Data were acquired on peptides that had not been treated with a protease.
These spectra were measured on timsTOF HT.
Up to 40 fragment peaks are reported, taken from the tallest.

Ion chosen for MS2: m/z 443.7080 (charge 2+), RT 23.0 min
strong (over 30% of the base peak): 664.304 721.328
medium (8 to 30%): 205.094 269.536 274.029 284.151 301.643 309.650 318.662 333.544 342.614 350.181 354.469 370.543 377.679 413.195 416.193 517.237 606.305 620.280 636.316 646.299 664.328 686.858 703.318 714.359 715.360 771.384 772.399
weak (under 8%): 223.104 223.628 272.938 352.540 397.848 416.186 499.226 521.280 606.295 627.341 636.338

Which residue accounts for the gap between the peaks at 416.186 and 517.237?
Difference 101.051, in line with threonine (T) (residue mass 101.048).

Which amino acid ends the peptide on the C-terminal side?
Phenylalanine (F).

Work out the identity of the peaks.
y2 at 223.10, y6 at 714.36, y7 at 771.38, b4 at 416.19, b5 at 517.24, b6 at 664.30, b7 at 721.33, y7-NH3++ at 377.68, b5-H2O at 499.23, b6-H2O at 646.30, b7-H2O at 703.32

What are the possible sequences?
DGSRTFGF - 99%

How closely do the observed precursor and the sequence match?
The error is +3.8 ppm relative to the theoretical m/z of 443.7063.

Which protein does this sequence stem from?
DENN domain-containing protein 5A (Dennd5a, Q6PAL8), residues 126 to 133.